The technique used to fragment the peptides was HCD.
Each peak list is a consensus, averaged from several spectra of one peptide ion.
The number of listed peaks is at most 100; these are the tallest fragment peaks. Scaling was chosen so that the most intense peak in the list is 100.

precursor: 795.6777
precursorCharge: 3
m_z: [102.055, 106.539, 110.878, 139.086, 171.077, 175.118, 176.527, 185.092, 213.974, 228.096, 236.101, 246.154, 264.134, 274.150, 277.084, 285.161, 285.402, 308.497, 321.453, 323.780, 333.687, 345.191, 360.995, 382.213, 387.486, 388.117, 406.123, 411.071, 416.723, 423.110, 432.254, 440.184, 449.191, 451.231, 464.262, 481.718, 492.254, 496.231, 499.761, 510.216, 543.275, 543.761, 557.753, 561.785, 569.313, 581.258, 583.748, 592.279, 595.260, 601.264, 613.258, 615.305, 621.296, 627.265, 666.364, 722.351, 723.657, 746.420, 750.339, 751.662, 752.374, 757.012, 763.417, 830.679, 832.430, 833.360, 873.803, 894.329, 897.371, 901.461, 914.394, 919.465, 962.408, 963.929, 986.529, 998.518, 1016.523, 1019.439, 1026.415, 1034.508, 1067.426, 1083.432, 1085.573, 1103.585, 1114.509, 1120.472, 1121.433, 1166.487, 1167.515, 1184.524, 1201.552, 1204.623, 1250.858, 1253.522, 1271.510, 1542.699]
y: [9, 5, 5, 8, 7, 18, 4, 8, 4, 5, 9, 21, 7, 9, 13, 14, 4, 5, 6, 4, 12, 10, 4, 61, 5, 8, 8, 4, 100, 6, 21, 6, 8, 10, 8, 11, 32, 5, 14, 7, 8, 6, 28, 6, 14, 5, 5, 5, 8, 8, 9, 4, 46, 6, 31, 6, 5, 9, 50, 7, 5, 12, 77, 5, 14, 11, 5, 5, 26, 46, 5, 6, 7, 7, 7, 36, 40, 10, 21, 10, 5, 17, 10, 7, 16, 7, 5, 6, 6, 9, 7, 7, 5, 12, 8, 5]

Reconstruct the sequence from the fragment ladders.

The precursor at m/z 795.6777, charge 3+, has a neutral mass of 2384.011 Da.

From the C-terminus, the y series, with water plus one proton (19.018) as its origin:
y1 175.118: +156.100 = R
y2 246.154: +71.036 = A
y4 432.254: +186.100 = perhaps S + V (order unknown)
y5 569.313: +137.059 = H
y6 666.364: +97.051 = P
y7 763.417: +97.053 = P
y? 1114.509: +351.092 = unidentified residues
Subtracting the last y ion from MH+: 1270.51 = unidentified residues

b series, read from the N-terminus, beginning at a proton (1.007):
b1 274.150: +273.143 = E with the terminal +144.10
b2 345.191: +71.041 = A
b3 492.254: +147.063 = F
b4 621.296: +129.042 = E
b5 750.339: +129.043 = E
b6 897.371: +147.032 = M(+15.99)
b7 1026.415: +129.044 = E
b8 1083.432: +57.017 = G
b10 1271.510: +188.078 = perhaps G + M, or S + T (order unknown)

That gives (+144.10)-EAFEEM(+15.99)EG(188.078 Da)(351.092 Da)PPH(186.100 Da)AR; these steps do not settle the rest.

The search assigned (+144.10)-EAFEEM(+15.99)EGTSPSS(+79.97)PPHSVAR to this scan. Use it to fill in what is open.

TS weighs 188.080, for the gap of 188.078.
PSS(+79.97) weighs 351.083, for the gap of 351.092.
SV weighs 186.100, for the gap of 186.100.
Whole peptide: calculated 2384.011 Da, measured 2384.011.

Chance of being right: 98%
Annotated peaks:
| m/z | ion |
|---|---|
| 102.055 | Imm-E |
| 175.118 | y1 |
| 185.092 | int SP |
| 246.154 | y2 |
| 274.150 | b1 |
| 277.084 | int EM(+15.99) |
| 285.161 | y5 2+ |
| 333.687 | y6 2+ |
| 345.191 | b2 |
| 382.213 | y7 2+ |
| 388.117 | int EEM(+15.99)-H2O |
| 406.123 | int EEM(+15.99) |
| 416.723 | y8-H3PO4 2+ |
| 432.254 | y4 |
| 464.262 | a3 |
| 492.254 | b3 |
| 557.753 | y10 2+ |
| 569.313 | y5 |
| 601.264 | y11 2+ |
| 621.296 | b4 |
| 666.364 | y6 |
| 722.351 | a5 |
| 750.339 | b5 |
| 763.417 | y7 |
| 832.430 | y8-H3PO4 |
| 897.371 | b6 |
| 919.465 | y9-H3PO4 |
| 962.408 | b7-CH4SO |
| 1016.523 | y10-H3PO4 |
| 1019.439 | b8-CH4SO |
| 1026.415 | b7 |
| 1083.432 | b8 |
| 1114.509 | y10 |
| 1120.472 | b9-CH4SO |
| 1271.510 | b10 |